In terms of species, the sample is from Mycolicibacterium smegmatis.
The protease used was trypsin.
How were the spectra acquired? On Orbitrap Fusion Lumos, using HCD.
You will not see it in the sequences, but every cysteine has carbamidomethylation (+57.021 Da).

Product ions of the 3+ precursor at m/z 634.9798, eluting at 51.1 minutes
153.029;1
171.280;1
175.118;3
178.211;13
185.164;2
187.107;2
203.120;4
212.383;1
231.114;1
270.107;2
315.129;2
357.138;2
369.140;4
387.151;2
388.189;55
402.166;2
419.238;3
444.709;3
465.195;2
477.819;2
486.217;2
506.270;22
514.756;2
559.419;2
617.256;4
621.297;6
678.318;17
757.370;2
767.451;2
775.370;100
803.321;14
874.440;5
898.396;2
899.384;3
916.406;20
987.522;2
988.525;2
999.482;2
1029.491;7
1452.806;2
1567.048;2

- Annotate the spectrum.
  175.12 -> y1 +R, 419.24 -> y3 +PF, 506.27 -> y4 +S, 621.30 -> y5 +D, 678.32 -> y6 +G, 775.37 -> y7 +P, 388.19 -> y7 2+, 874.44 -> y8 +V, 987.52 -> y9 +L, 231.11 -> b2 +MV, 617.26 -> b5 +EEQ, 803.32 -> b7 +EG, 916.41 -> b8 +I, 1029.49 -> b9 +L, 898.40 -> b8-H2O, 899.38 -> b8-NH3, 203.12 -> a2, 270.11 -> internal PGD, 315.13 -> internal QEG, 357.14 -> internal PGDS, 369.14 -> internal EEQ-H2O, 387.15 -> internal EEQ, 486.22 -> internal VEEQ, 988.53 -> y9 13C

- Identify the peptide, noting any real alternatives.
  MVEEQEGILVPGDSPFR
Confidence: 99%